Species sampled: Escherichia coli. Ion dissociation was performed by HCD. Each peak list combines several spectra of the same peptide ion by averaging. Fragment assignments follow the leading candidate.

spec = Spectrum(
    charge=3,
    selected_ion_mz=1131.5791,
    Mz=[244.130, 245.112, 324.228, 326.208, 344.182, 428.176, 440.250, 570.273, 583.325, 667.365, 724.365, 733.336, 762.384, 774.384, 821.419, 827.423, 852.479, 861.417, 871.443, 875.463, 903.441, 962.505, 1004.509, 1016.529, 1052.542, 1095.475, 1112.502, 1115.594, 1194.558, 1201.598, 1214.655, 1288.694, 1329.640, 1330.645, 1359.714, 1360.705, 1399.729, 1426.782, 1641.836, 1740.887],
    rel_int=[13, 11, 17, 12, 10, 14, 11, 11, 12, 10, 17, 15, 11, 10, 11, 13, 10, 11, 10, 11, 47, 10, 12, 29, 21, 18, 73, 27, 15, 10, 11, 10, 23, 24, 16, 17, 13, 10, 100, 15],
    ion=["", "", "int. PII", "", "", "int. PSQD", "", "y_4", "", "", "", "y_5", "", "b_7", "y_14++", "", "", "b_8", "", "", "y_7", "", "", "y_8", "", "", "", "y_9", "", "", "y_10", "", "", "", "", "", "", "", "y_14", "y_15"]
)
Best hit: MSTNNILSPANGEPIIVPSQDVVLGLYYMTR (confidence 0.90)
Chemical formula: C150H242N38O47S2
Intensity explained: 43%
Organism: Escherichia coli
Order not shown by the fragments: M1-L7, P9-I16, P18-D21, G25-L26, Y28-R31